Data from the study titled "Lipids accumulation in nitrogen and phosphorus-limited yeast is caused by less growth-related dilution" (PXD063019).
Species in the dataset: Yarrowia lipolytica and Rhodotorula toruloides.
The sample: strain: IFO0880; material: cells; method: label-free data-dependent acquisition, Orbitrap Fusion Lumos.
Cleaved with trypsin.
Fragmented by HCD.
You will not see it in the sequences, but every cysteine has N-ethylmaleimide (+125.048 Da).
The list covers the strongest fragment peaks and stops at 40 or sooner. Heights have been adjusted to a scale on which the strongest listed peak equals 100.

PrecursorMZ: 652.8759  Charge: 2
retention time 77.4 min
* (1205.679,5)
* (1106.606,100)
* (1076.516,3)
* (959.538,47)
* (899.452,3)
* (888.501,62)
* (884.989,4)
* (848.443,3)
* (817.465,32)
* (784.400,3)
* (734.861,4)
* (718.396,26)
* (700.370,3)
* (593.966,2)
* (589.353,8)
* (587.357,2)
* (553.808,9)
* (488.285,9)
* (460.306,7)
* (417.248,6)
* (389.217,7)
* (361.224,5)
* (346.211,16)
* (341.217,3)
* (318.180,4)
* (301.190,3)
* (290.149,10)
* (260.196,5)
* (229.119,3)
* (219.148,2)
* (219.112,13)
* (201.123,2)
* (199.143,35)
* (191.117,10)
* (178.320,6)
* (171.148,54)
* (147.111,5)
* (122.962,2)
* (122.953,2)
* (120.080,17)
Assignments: 120.080 is Imm-F | 147.111 is y1 | 171.148 is a2 | 191.117 is int(FA-CO) | 199.143 is b2 | 201.123 is int(SI) | 219.112 is int(FA) | 229.119 is int(VE) | 260.196 is y2 | 290.149 is int(FAA) | 318.180 is int(VFA) | 346.211 is b3 | 389.217 is int(VFAA) | 417.248 is b4 | 488.285 is b5 | 553.808 is y10²⁺ | 587.357 is b6 | 589.353 is y5 | 718.396 is y6 | 817.465 is y7 | 888.501 is y8 | 959.538 is y9 | 1106.606 is y10 | 1205.679 is y11
Best hit: VVFAAVEESILK
Confidence: 0.99
Close rivals: none
PTMs: none
Elemental formula: C61H101N13O18
Calculated mass: 1303.7388 Da
Precursor error: -1.2 ppm
Bond coverage: 9 of 11
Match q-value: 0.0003
Precursor neutral mass: 1303.737 Da